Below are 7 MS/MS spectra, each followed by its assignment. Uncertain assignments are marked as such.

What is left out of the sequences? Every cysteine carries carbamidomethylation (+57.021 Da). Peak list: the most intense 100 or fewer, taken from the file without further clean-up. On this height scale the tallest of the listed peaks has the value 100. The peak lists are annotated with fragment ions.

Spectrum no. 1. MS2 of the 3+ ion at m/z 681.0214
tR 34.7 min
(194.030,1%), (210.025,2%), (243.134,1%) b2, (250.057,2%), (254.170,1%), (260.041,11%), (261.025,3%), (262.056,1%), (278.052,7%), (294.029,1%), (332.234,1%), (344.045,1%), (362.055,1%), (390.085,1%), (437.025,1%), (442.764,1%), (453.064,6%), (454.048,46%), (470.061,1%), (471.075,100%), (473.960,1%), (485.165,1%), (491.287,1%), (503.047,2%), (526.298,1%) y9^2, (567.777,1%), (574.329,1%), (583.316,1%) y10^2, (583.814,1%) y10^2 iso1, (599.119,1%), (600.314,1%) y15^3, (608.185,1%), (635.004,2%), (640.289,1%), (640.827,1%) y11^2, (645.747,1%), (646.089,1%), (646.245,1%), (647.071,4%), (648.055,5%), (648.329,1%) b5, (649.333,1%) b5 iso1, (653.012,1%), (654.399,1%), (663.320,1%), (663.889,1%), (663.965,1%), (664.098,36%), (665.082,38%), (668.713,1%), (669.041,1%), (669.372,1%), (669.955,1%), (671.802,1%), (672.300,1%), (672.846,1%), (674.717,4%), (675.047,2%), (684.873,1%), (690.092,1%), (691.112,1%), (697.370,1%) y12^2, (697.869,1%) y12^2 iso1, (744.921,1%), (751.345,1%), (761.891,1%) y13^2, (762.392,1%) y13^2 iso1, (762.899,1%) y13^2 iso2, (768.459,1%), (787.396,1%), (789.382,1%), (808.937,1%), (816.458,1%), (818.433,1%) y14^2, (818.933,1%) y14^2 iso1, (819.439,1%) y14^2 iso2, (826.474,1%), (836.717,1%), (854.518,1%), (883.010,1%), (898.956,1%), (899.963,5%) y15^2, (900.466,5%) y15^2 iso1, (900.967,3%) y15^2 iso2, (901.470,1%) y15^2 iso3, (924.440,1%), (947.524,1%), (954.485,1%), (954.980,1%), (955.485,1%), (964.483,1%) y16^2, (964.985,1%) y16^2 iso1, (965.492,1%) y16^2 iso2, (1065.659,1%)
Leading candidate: IEYLELDNPSEHEVLIK
Estimated confidence: 60%
Other candidates: something else (40%)

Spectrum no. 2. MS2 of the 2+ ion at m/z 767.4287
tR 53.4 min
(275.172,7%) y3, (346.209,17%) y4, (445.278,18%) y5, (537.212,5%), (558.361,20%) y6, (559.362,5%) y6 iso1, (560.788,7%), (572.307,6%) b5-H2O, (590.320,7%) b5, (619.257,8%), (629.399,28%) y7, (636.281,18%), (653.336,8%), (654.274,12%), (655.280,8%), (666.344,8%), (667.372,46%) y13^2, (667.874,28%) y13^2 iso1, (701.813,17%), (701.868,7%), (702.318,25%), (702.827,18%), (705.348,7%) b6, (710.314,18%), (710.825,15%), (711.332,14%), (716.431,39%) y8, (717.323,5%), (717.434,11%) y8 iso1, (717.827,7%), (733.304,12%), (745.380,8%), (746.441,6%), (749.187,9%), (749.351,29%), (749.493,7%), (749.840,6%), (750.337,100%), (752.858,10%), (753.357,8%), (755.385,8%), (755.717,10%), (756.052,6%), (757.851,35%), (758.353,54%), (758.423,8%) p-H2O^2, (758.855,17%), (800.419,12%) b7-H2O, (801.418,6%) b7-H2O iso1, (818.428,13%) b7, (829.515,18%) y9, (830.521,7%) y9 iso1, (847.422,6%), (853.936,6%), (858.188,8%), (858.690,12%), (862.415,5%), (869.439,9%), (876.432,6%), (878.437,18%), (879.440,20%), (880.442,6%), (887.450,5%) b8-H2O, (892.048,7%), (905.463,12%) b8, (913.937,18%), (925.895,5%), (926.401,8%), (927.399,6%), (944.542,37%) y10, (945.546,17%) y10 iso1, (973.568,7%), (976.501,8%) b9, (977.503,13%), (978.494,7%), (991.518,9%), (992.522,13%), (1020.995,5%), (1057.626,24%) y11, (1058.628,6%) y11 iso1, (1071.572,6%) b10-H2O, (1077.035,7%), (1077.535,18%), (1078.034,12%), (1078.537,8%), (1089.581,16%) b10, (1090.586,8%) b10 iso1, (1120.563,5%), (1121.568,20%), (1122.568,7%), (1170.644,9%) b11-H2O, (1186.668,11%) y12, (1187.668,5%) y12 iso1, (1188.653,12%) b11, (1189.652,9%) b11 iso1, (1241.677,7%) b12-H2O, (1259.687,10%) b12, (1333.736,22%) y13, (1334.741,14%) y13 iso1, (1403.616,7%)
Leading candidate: TVFELDLSALVAGAK
Estimated confidence: 50%
Other candidates: TVFEIDLSALVAGAK (50%)

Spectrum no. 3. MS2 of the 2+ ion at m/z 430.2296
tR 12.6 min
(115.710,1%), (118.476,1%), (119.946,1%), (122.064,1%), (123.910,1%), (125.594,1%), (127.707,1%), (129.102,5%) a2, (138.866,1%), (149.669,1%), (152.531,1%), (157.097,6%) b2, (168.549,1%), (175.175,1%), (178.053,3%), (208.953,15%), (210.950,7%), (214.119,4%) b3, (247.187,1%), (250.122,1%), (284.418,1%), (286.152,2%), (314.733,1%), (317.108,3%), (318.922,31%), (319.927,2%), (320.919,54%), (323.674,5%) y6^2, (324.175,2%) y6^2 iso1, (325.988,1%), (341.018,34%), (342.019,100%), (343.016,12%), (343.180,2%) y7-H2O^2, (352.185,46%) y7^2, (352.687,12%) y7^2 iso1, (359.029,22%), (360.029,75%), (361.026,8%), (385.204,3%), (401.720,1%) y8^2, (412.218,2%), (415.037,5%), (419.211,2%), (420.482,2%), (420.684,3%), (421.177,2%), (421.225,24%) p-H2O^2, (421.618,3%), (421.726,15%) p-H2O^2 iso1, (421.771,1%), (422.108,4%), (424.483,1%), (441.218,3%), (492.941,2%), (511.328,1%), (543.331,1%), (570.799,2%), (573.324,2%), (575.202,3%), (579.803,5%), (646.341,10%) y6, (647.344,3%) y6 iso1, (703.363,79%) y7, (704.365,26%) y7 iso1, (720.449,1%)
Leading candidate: GVGPSSVEK
Estimated confidence: 80%
Other candidates: something else (20%)

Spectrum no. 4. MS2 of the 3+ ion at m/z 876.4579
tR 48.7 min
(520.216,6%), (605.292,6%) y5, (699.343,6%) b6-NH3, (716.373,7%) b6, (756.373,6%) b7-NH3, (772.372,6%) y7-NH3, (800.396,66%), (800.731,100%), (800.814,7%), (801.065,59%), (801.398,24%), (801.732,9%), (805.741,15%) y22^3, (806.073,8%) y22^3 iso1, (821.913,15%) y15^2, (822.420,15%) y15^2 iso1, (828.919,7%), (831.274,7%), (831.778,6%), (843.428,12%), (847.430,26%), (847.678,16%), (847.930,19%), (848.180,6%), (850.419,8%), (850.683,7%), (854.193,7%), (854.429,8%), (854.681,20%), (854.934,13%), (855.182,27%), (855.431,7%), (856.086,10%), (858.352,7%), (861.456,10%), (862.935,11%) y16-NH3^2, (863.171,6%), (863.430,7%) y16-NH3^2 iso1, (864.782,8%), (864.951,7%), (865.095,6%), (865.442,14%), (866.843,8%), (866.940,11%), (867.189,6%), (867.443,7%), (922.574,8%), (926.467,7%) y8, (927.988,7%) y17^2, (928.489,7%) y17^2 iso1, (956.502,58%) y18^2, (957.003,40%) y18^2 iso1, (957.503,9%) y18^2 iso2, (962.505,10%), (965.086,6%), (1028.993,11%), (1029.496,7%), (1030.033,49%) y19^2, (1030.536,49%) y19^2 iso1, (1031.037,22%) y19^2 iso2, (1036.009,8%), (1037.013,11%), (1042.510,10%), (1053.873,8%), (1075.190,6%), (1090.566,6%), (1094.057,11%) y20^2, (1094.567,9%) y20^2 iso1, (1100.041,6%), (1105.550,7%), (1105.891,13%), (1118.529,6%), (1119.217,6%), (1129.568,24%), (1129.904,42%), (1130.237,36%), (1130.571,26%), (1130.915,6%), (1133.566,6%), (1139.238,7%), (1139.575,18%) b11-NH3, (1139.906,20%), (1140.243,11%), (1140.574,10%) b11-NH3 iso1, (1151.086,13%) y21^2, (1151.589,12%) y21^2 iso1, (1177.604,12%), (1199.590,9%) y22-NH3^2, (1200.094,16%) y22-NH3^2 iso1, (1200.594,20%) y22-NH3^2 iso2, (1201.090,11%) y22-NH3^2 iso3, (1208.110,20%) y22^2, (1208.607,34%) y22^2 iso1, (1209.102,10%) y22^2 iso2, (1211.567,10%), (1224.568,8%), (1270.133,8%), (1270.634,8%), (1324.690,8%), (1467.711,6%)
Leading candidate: VLNNQFGIVNGLMTTVHAITNDQK
Estimated confidence: 90%
Formula: C114H187N33O36S | Source protein: Glyceraldehyde-3-phosphate dehydrogenase 2 (gapA2, P64180) | Location: 164-187

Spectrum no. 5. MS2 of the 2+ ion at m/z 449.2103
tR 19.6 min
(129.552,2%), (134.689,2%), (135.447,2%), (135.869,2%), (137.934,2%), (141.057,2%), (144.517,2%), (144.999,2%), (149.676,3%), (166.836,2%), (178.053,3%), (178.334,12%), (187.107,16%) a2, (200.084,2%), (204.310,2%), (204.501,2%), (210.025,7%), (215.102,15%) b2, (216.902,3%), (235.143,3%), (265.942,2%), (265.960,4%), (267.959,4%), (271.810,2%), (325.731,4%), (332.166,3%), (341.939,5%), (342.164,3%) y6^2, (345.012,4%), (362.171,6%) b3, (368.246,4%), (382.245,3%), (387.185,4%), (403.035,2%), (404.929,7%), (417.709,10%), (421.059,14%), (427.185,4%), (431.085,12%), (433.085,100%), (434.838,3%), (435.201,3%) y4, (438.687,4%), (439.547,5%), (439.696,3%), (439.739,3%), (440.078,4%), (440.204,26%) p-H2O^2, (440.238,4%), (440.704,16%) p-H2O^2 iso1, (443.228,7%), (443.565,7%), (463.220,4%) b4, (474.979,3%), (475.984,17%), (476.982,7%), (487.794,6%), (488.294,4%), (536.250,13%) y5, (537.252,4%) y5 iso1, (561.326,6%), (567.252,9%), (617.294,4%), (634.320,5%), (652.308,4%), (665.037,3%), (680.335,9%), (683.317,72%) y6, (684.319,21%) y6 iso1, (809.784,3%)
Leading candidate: DVFTACGK
Estimated confidence: 90%
Formula: C38H60N10O13S | Source protein: 4,4'-diapophytoene desaturase (4,4'-diaponeurosporene-forming) (crtN, Q99R76) | Location: 64-71

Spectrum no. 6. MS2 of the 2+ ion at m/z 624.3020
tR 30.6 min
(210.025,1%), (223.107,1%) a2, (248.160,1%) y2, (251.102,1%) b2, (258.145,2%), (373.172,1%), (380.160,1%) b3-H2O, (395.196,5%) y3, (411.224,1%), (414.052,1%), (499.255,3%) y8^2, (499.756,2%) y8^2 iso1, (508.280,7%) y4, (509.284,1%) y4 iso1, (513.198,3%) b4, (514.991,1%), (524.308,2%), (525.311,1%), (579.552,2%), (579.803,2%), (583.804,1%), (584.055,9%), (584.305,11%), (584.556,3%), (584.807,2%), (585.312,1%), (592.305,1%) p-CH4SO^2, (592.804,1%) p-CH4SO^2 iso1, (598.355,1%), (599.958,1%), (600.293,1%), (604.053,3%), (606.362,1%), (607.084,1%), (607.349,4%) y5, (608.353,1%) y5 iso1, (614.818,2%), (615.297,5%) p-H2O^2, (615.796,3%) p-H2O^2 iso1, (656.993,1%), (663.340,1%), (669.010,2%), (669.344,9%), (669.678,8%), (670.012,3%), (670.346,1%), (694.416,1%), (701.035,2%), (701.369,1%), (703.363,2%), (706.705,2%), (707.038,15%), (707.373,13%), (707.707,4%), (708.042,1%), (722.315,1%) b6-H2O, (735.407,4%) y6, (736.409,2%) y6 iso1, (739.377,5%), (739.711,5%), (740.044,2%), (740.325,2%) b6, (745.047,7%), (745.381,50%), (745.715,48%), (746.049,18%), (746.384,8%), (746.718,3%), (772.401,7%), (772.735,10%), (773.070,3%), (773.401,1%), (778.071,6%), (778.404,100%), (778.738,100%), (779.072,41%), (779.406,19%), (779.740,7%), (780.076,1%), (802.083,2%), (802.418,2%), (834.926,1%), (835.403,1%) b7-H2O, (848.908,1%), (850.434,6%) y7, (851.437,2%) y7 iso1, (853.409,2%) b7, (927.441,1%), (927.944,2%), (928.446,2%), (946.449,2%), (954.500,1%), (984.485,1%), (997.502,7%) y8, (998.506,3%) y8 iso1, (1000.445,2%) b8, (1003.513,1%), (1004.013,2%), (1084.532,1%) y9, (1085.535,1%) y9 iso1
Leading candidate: YSFDQVIM[Oxidation]TK
Estimated confidence: 90%
Formula: C56H86N12O18S | Source protein: Probable malate:quinone oxidoreductase 2 (mqo2, P65424) | Location: 361-370

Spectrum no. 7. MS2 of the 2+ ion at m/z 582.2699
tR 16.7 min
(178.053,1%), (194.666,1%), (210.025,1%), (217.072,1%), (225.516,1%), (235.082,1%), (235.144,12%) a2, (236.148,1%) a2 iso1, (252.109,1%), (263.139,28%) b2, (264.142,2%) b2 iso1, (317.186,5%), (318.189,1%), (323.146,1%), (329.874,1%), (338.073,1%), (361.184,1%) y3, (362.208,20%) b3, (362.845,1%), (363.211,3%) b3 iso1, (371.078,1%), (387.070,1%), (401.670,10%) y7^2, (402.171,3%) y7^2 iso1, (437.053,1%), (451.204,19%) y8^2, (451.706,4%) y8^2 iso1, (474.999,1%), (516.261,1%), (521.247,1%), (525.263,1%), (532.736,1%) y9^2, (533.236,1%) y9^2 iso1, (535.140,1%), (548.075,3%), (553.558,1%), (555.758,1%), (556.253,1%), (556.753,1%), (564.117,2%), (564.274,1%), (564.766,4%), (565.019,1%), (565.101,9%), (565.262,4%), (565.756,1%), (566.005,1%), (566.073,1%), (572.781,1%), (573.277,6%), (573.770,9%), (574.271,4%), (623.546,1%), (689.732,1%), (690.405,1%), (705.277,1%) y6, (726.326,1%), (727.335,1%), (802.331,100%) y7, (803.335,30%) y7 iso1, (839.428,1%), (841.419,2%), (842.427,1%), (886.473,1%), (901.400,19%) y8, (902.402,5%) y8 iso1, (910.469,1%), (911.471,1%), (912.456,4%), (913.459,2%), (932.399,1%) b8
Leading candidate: VYVPNDDEGR
Estimated confidence: 90%
Formula: C49H74N14O19 | Source protein: DNA-directed RNA polymerase subunit beta (rpoB, Q932F8) | Location: 349-358

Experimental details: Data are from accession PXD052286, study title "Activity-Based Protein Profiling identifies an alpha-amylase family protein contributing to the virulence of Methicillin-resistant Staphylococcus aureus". The sample was obtained from Staphylococcus aureus. Activity-based protein profiling was used to find active retaining glycosidases in methicillin-resistant Staphylococcus aureus as possible drug targets. Live USA300 JE2 cells were labelled with a cocktail of three biotinylated glycosidase probes or with DMSO vehicle, in three biological replicates, and the probe-bound proteins were enriched on streptavidin and identified by LC-MS/MS. Candidate enzymes were then tested by CRISPRi silencing for growth, biofilm formation and virulence. Conditions of this sample: strain: USA300 JE2; material: cells; medium: tryptic soy agar with 100 mM MgCl2; time: 24 h growth; extract: streptavidin enrichment of probe-labelled proteins. The protein sample was treated with trypsin for digestion. Fragmentation by CID; spectra measured on LTQ Orbitrap.